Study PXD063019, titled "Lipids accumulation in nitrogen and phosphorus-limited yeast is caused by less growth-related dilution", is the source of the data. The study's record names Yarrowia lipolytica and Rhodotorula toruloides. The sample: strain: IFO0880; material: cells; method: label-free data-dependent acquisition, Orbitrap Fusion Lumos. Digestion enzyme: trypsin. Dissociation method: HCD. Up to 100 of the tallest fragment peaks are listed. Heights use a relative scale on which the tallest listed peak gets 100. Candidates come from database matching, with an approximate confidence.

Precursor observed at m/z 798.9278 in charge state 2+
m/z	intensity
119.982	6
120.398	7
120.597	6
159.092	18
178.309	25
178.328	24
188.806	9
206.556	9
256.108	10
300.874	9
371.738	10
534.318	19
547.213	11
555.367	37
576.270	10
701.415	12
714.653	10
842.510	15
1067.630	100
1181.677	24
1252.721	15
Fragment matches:
mz,ion
159.092,immonium W
256.108,b2-18
534.318,y10^2+
555.367,y5
842.510,y8
1067.630,y10
1181.677,y11
1252.721,y12
Sequences that fit:
#1 WSAANPQTSVPLLGR, very likely, 85%
#2 none of these, long shot, 15%
Formula: C71H113N21O21
Calculated mass: 1595.8420 Da
Precursor mass error: -0.6 ppm
Bond coverage: 5 of 14
Neutral mass: 1595.841 Da
Residues the ladder does not order: W1-A3, P6-Q7, T8-V10, P11-R15